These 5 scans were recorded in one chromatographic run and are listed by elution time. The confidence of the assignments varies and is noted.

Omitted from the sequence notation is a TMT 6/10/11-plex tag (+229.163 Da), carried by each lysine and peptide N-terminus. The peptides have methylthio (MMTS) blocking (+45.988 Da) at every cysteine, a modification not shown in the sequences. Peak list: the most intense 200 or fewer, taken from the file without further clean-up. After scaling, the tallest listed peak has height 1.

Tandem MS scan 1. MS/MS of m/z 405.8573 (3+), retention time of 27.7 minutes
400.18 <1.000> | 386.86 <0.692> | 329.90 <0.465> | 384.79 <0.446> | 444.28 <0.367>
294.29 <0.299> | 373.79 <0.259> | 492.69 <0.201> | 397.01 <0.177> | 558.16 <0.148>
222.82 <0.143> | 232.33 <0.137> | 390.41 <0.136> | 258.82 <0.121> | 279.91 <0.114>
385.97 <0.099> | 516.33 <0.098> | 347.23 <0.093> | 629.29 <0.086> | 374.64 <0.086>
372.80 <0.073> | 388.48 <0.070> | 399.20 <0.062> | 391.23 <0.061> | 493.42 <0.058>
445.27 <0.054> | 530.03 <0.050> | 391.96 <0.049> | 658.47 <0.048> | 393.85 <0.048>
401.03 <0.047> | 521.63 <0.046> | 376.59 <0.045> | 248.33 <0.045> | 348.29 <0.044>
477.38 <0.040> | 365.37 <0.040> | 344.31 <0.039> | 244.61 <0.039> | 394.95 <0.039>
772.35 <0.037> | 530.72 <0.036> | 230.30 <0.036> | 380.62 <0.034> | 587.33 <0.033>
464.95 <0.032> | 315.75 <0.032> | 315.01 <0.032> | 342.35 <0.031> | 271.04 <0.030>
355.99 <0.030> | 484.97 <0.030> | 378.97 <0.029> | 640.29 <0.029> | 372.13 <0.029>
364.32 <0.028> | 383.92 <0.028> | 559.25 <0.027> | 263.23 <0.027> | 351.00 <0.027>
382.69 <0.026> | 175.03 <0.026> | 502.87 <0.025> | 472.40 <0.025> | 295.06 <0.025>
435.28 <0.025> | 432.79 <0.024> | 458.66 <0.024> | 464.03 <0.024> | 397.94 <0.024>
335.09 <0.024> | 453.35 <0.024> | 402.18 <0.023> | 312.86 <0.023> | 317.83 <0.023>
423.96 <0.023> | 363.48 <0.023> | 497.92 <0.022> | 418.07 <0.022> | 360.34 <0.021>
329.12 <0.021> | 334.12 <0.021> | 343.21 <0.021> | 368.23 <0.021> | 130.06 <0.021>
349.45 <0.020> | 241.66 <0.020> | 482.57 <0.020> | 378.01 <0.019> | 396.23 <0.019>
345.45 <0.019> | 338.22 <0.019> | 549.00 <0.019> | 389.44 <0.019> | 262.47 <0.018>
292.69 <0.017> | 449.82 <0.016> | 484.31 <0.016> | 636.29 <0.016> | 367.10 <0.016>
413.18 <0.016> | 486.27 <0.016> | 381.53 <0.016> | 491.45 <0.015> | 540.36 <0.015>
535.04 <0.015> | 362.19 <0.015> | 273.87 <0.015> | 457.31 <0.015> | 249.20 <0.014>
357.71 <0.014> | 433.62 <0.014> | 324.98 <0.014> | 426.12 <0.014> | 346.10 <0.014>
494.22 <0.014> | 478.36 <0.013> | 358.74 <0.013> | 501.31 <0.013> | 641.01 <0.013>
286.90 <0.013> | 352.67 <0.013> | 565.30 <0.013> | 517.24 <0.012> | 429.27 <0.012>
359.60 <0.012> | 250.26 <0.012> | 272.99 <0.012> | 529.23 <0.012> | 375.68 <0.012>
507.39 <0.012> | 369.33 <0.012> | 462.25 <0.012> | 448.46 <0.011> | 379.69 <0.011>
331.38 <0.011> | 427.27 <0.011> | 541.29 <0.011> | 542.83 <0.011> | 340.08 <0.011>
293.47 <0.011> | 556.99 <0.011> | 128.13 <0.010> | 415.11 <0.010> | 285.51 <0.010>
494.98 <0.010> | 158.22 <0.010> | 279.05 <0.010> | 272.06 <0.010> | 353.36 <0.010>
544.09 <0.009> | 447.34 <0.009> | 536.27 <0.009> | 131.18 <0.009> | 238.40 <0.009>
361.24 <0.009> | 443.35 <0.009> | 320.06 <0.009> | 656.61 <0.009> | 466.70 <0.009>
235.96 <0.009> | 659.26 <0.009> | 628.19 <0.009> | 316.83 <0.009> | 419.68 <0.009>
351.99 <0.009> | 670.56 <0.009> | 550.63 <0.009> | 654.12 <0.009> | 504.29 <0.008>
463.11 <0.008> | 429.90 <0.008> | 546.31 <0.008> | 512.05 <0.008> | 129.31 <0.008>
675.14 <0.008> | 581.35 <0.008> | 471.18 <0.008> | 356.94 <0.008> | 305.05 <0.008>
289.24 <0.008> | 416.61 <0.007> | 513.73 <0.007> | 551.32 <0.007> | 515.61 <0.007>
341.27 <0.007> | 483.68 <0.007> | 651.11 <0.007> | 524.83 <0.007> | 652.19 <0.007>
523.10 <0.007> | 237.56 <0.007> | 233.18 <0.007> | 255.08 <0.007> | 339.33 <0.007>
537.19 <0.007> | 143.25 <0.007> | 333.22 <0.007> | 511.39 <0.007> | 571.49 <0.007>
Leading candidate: CHAANPN(deam)GR (high)
Error: +1.1 ppm | Observed mass: 1214.550 Da
Ions assigned:
- y2, 232.33
- y3, 347.23
- y4, 444.28
- y4++, 222.82
- y5, 558.16
- y5++, 279.91
- y6, 629.29
- b2, 516.33
- b2++, 258.82
- b3, 587.33
- b3++, 294.29
- b4, 658.47
- b4++, 329.90
- b5, 772.35
- b5++, 386.86
- b7++, 492.69
- parent-H2O+++, 400.18
- y4 13C, 445.27
- b2 13C, 517.24

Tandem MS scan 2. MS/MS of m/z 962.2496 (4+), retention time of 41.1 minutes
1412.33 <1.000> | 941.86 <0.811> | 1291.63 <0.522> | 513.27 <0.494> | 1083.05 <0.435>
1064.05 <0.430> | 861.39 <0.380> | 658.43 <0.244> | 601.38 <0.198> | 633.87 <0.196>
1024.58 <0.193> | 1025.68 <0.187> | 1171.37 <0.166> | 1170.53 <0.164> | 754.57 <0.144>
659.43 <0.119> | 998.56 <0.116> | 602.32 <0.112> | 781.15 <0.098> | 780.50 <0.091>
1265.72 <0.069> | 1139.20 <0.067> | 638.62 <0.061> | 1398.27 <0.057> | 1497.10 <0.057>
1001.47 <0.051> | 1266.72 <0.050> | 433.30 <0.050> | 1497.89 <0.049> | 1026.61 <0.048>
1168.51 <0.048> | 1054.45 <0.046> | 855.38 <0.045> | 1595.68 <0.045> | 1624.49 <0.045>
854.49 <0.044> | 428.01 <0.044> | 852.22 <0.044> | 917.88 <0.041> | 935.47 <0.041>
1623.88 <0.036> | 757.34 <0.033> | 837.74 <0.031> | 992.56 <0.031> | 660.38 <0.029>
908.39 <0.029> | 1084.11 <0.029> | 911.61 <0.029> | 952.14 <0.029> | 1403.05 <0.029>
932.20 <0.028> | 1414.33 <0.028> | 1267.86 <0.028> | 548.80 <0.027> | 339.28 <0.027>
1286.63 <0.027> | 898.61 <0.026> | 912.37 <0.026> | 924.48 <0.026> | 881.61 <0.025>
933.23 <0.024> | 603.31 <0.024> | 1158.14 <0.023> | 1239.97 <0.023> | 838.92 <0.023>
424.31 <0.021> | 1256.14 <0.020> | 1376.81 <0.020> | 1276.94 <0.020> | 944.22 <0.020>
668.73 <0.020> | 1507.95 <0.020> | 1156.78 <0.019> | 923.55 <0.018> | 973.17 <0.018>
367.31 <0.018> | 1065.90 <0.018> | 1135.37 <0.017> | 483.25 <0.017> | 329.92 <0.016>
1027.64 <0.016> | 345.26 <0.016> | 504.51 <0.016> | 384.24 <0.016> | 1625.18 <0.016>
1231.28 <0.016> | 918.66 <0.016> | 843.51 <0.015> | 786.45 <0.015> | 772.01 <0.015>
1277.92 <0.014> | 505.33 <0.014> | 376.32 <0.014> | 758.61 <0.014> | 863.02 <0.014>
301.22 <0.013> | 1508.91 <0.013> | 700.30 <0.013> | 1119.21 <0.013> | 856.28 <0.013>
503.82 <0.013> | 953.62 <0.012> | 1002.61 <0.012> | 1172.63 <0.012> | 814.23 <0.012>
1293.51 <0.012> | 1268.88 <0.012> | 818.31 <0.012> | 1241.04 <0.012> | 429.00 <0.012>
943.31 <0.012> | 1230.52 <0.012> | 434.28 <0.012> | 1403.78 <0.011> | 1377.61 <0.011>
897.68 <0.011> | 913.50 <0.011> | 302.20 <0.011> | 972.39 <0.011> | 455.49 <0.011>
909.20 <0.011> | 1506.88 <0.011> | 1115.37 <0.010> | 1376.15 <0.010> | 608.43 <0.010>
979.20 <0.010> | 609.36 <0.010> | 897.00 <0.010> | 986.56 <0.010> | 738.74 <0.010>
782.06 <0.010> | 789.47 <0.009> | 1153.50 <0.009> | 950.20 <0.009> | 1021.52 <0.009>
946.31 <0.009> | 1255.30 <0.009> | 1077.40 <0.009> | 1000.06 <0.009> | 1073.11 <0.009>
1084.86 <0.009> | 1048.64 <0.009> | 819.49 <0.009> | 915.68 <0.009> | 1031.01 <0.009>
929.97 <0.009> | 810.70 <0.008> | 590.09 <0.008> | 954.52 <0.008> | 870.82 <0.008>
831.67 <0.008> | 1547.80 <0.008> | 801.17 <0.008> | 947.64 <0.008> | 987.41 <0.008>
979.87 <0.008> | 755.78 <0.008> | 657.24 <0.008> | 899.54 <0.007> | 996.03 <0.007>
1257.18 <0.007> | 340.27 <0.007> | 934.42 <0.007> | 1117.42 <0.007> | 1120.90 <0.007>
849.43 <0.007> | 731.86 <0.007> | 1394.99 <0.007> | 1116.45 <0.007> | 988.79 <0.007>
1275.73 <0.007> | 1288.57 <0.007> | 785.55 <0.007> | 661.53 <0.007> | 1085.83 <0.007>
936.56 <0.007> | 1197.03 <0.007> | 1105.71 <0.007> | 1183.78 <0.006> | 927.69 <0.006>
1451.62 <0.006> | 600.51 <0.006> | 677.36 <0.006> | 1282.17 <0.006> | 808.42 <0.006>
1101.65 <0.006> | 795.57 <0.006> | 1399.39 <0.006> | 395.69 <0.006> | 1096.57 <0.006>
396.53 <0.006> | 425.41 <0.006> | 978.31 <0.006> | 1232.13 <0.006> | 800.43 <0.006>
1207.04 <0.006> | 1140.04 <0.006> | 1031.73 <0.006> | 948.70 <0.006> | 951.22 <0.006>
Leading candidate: DGSPGGKGDRGENGSPGAPGAPGHPGPP(ox)GPVGPAGK (medium)
Observed mass: 3844.969 Da
Ions assigned:
- y2, 433.30
- y4, 601.38
- y5, 658.43
- y6, 757.34
- y7, 854.49
- y8, 911.61
- y9, 1024.58
- y9++, 513.27
- y19++, 932.20
- b27+++, 941.86
- b29+++, 998.56
- y2 13C, 434.28
- y5 13C, 659.43

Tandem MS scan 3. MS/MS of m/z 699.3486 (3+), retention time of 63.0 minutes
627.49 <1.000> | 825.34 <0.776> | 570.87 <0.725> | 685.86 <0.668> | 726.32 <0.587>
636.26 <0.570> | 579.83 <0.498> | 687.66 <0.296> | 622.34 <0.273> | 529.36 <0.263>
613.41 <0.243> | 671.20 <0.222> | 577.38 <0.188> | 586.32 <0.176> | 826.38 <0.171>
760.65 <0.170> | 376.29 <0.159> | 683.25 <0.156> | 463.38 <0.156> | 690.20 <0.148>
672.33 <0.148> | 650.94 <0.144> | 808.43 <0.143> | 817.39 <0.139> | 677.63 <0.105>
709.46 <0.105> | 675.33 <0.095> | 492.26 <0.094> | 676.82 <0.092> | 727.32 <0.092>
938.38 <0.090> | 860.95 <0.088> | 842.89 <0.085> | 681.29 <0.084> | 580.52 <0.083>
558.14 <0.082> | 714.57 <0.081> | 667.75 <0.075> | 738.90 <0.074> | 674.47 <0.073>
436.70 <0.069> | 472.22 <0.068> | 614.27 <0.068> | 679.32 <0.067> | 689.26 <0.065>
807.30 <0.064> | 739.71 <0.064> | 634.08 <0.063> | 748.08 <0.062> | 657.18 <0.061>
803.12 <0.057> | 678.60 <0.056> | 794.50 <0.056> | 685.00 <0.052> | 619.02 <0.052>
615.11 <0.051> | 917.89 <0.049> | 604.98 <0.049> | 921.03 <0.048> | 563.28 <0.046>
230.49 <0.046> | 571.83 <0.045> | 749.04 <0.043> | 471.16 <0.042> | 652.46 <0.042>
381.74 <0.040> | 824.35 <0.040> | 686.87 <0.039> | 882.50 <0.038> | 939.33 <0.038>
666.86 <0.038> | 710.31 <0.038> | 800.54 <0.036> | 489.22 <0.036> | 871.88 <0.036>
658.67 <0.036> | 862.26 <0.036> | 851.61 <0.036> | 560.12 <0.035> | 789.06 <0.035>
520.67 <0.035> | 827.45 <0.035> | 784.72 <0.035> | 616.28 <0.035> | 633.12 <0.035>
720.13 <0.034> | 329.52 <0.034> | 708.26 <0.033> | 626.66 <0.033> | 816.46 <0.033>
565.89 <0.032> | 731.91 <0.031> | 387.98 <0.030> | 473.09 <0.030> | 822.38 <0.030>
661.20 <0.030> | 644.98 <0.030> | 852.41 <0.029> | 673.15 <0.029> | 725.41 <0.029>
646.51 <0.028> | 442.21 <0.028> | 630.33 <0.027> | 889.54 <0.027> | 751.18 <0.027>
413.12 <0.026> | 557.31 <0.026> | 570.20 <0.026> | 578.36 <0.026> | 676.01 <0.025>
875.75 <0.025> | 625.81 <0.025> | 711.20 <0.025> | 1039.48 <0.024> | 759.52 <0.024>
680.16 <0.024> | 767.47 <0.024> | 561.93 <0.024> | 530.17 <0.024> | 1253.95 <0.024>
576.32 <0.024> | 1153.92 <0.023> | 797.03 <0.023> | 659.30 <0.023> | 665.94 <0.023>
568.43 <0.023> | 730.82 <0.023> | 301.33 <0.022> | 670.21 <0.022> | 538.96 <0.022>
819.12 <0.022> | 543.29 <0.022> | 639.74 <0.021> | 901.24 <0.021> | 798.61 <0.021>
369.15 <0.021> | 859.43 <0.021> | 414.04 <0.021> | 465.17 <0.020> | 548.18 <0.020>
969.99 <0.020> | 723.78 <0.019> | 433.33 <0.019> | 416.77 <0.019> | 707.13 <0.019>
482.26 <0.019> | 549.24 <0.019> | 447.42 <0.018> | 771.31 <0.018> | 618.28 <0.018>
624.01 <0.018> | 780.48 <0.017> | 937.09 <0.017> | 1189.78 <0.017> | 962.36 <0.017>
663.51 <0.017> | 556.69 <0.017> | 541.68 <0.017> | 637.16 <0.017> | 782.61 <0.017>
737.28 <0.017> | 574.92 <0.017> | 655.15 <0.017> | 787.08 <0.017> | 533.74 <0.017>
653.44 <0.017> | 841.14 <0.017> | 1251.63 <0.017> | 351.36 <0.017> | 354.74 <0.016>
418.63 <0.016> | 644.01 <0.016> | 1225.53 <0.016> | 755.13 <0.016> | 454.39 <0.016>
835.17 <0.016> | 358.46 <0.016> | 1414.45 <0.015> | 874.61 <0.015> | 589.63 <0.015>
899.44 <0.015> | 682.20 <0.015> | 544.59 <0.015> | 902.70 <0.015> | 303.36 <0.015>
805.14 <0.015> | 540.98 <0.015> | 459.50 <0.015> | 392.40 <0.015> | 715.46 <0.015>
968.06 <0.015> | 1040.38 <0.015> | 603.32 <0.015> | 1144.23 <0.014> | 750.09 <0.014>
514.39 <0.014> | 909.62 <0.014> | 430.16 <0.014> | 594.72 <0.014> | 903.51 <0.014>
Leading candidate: FN(deam)AHGDANTIVCNSK (fairly high)
Error: +0.3 ppm | Observed mass: 2095.024 Da
Ions assigned:
- y1, 376.29
- y2, 463.38
- y3, 577.38
- y4, 726.32
- y5, 825.34
- y6, 938.38
- b2, 492.26
- b3, 563.28
- b8++, 529.36
- b9++, 579.83
- b10++, 636.26
- b11++, 685.86
- b12++, 760.65
- b13++, 817.39
- b4-NH3, 683.25
- b9-H2O++, 570.87
- b10-H2O++, 627.49
- b11-H2O++, 676.82
- y5-NH3 or b13-H2O++, 808.43
- y3 13C, 578.36
- y4 13C, 727.32
- y5 13C, 826.38
- y6 13C, 939.33

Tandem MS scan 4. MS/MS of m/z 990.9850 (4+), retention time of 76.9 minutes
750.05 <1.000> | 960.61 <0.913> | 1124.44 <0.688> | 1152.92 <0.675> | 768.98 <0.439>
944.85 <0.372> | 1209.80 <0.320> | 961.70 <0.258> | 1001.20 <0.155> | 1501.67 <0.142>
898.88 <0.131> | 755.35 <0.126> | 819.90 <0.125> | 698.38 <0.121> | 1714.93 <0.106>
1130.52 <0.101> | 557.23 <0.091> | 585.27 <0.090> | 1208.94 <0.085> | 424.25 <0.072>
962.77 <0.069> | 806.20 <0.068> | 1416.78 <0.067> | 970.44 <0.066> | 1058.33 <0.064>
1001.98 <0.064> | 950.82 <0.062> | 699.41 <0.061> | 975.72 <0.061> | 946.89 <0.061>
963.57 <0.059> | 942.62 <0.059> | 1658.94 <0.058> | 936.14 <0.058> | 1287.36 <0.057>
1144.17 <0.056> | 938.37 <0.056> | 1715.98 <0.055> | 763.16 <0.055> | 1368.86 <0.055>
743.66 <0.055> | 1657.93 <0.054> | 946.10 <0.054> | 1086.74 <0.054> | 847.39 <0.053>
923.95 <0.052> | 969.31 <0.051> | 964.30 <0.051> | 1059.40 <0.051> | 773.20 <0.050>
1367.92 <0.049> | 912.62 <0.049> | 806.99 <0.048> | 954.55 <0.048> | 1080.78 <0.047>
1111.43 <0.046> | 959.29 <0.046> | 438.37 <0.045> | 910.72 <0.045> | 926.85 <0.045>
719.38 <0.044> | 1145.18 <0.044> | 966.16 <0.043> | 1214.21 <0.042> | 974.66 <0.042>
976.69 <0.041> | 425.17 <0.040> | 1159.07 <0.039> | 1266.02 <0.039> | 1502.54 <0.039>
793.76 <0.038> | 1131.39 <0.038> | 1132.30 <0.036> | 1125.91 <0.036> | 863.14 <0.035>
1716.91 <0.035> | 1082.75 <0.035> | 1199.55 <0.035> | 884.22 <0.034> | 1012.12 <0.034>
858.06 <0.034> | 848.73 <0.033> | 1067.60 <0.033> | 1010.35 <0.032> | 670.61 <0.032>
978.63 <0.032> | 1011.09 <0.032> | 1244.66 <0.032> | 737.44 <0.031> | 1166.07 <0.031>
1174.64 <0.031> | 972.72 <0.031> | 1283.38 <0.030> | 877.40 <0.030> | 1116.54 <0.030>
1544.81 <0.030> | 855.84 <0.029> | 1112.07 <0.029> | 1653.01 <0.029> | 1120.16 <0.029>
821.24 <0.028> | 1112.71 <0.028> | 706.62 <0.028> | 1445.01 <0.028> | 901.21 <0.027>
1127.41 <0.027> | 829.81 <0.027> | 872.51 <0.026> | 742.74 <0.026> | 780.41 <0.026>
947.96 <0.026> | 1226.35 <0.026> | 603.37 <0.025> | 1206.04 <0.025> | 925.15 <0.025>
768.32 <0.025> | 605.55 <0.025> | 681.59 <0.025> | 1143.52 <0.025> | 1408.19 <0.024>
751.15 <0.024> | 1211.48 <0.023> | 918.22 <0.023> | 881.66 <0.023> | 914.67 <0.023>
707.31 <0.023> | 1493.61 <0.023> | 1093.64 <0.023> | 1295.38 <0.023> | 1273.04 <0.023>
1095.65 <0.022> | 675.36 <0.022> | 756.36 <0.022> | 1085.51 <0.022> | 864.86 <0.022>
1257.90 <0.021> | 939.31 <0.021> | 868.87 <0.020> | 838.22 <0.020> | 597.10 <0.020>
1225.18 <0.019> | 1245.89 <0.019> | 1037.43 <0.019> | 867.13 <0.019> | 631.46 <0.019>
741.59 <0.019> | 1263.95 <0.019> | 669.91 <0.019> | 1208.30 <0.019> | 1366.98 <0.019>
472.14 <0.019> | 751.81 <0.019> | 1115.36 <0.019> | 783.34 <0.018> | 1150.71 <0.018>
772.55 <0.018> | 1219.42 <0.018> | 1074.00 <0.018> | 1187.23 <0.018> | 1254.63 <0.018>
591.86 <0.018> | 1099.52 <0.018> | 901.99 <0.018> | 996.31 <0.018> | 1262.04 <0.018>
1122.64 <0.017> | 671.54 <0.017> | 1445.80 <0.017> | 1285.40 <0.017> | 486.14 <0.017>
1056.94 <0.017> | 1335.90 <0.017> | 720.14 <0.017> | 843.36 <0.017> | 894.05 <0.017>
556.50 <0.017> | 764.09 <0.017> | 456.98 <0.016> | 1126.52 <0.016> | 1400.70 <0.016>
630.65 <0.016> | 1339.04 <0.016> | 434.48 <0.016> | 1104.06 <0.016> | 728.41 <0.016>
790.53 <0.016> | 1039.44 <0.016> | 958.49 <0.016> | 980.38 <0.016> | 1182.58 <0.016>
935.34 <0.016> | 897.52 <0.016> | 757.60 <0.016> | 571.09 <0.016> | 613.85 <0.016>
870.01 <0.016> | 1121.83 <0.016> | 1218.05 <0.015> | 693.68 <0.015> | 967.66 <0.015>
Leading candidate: GFP(ox)GDAGLP(ox)GPP(ox)GFLGP(ox)P(ox)GPAGTP(ox)GQIDCDTDVKR (low); GFP(ox)GDAGLP(ox)GPP(ox)GFLGPP(ox)GP(ox)AGTP(ox)GQIDCDTDVKR (very low)
Positional isomers that this scan does not fully resolve.
Observed mass: 3959.911 Da
Ions assigned (first sequence):
- y14++, 898.88
- y19++, 1124.44
- y19+++, 750.05
- y20++, 1152.92
- y20+++, 768.98
- y21++, 1208.94
- y25+++, 944.85
- y27++, 1501.67
- y27+++, 1001.20
- b5, 719.38
- b8, 960.61
- b10, 1130.52
- b14, 1544.81
- b15, 1657.93
- b16, 1714.93
- b8 13C, 961.70
- b10 13C, 1131.39
- b15 13C, 1658.94
- b16 13C, 1715.98

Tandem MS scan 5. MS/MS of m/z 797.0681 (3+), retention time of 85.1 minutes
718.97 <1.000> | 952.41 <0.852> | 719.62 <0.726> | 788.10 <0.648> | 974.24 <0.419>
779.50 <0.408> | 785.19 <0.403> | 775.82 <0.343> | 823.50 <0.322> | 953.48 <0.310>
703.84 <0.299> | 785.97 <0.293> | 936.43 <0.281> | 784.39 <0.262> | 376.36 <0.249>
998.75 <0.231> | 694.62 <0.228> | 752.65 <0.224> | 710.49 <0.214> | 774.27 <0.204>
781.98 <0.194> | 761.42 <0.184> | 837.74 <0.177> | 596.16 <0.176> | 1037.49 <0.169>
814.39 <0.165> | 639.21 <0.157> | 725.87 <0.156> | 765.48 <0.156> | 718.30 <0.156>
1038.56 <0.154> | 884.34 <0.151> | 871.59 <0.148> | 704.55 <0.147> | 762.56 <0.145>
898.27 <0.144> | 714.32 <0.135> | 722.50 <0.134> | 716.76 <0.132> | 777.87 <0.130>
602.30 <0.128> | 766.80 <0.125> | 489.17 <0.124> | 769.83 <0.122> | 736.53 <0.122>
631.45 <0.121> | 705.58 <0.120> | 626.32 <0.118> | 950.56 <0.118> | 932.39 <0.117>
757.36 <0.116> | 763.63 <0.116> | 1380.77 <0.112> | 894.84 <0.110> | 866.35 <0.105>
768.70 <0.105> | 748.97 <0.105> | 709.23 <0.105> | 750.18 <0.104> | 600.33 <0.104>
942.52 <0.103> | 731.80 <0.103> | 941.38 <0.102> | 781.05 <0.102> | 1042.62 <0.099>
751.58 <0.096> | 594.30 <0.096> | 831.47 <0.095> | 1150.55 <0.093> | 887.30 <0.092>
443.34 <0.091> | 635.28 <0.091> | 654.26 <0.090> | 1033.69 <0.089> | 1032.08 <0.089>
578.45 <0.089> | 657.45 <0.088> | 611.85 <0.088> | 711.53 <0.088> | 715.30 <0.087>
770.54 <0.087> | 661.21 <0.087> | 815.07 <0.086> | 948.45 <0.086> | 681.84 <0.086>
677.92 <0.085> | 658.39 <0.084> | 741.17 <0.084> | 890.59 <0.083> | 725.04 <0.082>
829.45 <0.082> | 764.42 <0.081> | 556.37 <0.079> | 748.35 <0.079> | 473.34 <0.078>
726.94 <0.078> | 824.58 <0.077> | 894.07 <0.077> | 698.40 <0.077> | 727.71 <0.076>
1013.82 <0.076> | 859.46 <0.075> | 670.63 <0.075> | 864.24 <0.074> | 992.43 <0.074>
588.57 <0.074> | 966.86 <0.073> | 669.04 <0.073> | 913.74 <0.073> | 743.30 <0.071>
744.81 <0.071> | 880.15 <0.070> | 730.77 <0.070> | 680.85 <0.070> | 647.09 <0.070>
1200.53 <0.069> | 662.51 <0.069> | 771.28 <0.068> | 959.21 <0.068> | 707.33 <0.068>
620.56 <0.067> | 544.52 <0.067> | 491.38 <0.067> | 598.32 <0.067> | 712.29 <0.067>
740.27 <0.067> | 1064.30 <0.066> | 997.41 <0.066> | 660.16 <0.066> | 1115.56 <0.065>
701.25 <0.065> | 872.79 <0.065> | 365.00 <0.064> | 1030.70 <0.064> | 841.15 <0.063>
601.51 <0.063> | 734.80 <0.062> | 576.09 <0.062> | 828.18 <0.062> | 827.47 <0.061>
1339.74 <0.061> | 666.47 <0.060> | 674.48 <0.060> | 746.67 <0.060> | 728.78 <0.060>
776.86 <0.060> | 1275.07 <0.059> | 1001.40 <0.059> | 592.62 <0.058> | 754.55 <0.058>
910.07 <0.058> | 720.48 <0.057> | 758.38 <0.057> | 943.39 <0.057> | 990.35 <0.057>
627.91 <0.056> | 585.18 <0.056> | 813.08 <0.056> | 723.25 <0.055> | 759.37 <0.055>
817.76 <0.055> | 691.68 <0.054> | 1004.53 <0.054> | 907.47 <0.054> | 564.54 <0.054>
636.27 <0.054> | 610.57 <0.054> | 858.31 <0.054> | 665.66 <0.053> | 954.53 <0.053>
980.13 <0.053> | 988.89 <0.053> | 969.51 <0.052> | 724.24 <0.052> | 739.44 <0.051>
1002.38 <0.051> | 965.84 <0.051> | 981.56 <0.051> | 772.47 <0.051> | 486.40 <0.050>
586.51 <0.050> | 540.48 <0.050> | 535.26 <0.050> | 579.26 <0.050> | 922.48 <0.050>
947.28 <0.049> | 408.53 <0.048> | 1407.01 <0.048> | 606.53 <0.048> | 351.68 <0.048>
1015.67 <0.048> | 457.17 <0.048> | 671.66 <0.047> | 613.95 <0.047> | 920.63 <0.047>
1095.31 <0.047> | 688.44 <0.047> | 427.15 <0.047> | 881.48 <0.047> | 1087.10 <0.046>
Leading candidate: EIYCPAPPQIDNGIIQGER as its M+1 isotope (medium)
Observed mass: 2388.182 Da (M+1 peak)
Ions assigned:
- y4, 489.17
- y5, 602.30
- y9, 1001.40
- y12, 1339.74
- y13++, 718.97
- b3, 635.28
- b4, 784.39
- b5, 881.48
- b6, 952.41
- b10++, 694.62
- b13++, 837.74
- b6 13C, 953.48

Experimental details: Sample species: Homo sapiens. The digest was prepared with trypsin. Which instrument and fragmentation? Orbitrap Fusion Lumos and CID. Fragment tolerance: 0.5 m/z.